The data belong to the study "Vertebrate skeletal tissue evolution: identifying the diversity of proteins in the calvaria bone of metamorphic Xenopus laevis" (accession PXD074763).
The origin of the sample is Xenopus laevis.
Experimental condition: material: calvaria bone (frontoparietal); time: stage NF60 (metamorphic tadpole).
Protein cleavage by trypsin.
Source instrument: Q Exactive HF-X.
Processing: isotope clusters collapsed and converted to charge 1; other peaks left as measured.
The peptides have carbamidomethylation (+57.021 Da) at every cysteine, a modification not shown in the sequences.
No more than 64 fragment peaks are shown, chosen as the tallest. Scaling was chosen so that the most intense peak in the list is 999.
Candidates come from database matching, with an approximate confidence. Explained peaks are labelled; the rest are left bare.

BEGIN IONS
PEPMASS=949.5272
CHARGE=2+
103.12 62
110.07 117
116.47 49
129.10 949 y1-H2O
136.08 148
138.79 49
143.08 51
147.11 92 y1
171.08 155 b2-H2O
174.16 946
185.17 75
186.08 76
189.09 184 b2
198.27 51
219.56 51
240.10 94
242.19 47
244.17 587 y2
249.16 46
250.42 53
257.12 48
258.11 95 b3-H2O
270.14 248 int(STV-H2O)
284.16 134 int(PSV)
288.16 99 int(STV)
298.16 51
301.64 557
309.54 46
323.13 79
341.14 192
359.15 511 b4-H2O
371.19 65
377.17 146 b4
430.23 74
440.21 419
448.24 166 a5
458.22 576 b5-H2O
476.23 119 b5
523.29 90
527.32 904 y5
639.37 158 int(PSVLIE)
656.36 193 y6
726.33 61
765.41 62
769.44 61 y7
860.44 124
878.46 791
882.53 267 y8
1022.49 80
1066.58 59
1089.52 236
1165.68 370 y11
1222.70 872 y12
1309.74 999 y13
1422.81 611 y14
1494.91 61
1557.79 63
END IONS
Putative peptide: STSTVISGPSVLIEPSVPK
Assignment confidence: 99%
Modifications: none; Formula: C84H144N20O29; Calculated mass: 1897.0408 Da; Error: -0.5 ppm; Share of listed intensity explained: 63%; Backbone bonds with an ion: 12 of 18; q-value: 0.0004; Protein's organism: Xenopus laevis; Precursor neutral mass: 1897.040 Da; Order not shown by the fragments: S1-T2, S3-T4, P9-V11, P15-V17